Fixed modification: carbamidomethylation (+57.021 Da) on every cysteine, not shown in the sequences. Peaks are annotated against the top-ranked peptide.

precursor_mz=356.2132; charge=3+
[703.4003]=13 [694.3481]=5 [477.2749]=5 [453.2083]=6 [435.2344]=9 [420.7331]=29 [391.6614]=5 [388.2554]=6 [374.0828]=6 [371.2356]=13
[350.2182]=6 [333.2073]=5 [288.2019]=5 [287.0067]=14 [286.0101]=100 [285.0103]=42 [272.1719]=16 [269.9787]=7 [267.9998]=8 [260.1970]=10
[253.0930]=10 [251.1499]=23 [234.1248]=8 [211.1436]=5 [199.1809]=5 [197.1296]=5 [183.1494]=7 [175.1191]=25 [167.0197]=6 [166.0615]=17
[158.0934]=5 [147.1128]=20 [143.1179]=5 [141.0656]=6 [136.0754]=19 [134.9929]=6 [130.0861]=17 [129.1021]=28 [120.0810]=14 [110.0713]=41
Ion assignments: {"y(1) +K": 147.1128, "y(2) +L": 260.1970, "y(3) +Q": 388.2554, "y(6) +DSL": 703.4003, "y(7)++ +H": 420.7331, "y(8)++ +I": 477.2749, "y(1)-H2O": 129.1021, "y(1)-NH3": 130.0861, "a(2)": 199.1809, "internal IHDS": 453.2083, "imm H": 110.0713}
Suggested sequence: IIHDSLQLK
Confidence: confident
Not ruled out: -
Mods: none
Theoretical neutral mass: 1065.6182 Da
Bonds covered: 6 of 8
Source protein: RNA N(6)-adenosine-methyltransferase METTL16 (METTL16, Q86W50)
Location: 231-239
Organism: Homo sapiens
Residues whose order the peaks leave open: D4-L6

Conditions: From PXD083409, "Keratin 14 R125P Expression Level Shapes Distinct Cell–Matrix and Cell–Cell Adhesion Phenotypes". Taxon: Homo sapiens. Enzyme used for proteolysis: trypsin. Source instrument: Q Exactive HF.